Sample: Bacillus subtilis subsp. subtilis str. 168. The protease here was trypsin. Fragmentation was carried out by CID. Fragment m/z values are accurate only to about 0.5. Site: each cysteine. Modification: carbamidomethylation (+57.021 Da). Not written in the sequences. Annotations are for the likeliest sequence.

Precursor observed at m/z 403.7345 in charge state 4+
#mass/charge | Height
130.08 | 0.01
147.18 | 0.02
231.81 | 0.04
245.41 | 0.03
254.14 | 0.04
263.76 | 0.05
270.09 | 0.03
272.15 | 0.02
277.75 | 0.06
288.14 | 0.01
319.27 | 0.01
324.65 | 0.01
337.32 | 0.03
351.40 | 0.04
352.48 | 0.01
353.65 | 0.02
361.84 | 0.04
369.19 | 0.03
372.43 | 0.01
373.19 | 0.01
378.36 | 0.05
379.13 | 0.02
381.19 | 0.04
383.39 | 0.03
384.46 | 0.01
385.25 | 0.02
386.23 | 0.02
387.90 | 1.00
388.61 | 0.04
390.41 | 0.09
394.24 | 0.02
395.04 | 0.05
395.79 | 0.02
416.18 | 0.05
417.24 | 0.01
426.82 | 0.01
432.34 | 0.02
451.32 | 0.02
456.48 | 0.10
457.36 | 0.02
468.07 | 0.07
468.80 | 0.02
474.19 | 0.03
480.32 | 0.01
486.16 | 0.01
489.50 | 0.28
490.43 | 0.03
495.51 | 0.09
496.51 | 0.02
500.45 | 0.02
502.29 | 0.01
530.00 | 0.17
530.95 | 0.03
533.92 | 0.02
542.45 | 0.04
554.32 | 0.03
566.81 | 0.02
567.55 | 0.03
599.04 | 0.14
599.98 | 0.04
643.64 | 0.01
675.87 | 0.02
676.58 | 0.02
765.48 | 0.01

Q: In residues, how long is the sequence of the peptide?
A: Its length is 13 residues.

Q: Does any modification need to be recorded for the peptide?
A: Yes. To report: oxidation on M3.

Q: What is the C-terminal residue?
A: It is lysine (K).

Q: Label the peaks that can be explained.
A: 270.09 = b2, 416.18 = y4, 456.48 = y8 2+, 489.50 = b12 3+, 530.00 = y9 2+, 542.45 = b8 2+, 554.32 = b4, 599.04 = b9 2+

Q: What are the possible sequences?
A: IRM(ox)HFIRILPGDK
Confidence: 0.99
Competing matches: none

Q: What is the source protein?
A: Translation initiation factor IF-1 (infA, P20458), residues 40 to 52.

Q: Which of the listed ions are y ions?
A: y4, y8 and y9.

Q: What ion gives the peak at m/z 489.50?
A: At m/z 489.50: b12 3+, corresponding to the first 12 residues (IRMHFIRILPGD), charge 3+.